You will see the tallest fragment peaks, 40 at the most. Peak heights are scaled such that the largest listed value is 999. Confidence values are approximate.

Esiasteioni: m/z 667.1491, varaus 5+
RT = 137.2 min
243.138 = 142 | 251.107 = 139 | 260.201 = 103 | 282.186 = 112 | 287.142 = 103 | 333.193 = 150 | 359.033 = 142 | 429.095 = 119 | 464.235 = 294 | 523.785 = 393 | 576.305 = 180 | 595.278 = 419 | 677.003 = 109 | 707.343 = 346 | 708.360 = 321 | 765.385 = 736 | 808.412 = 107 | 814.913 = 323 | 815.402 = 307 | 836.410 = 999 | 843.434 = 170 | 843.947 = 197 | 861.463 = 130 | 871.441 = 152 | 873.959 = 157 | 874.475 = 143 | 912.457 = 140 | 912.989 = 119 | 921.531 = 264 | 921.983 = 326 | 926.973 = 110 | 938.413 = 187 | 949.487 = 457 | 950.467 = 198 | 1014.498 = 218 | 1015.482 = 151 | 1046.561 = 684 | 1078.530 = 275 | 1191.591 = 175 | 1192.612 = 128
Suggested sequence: IVKPN(deam)GEKPDEFESGISQALLELEMNSDLK
Confidence: 45%
Assignments: {"y2": 260.201, "y5": 576.305, "y6": 707.343, "b15^2+": 814.913, "y15-H2O^2+": 843.434, "y15-NH3^2+": 843.947, "b16^2+": 871.441, "y8": 949.487, "b19^2+": 1014.498, "y9": 1078.530, "y10": 1191.591}

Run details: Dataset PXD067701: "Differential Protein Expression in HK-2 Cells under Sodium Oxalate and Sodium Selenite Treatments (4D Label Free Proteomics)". Sample organism: Homo sapiens. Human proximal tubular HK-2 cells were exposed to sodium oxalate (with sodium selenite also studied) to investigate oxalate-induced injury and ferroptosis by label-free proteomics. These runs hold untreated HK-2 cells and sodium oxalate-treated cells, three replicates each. Experimental condition: strain: HK-2; material: cells; treatment: sodium oxalate. Proteins were proteolysed with trypsin. Mass spectrometer Q Exactive, fragmentation HCD.